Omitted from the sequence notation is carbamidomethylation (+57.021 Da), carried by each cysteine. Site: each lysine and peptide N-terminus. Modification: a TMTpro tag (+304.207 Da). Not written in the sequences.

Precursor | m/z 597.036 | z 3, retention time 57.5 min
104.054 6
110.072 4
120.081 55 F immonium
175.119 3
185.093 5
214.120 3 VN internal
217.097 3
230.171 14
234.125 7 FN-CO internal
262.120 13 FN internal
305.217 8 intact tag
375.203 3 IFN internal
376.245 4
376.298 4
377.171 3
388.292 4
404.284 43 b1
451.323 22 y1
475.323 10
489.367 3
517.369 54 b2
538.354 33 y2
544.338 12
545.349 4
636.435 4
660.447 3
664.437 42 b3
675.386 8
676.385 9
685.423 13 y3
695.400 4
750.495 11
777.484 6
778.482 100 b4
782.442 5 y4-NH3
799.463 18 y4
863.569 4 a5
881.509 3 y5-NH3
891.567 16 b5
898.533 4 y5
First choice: VIFNIVNFSK, 99%
Modifications: only the fixed ones; Molecular formula: C73[13C]14H139N15[15N]4O20; Monoisotopic mass: 1788.0795 Da; Explained intensity: 78%; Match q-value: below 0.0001; Protein's organism: Mus musculus; Measured neutral mass: 1788.086 Da; Order taken from the database: none

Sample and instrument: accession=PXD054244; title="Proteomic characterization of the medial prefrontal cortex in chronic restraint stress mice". Organism of origin: Mus musculus. Experimental condition: material: medial prefrontal cortex. Digestion: trypsin. Measured on Orbitrap Fusion Lumos.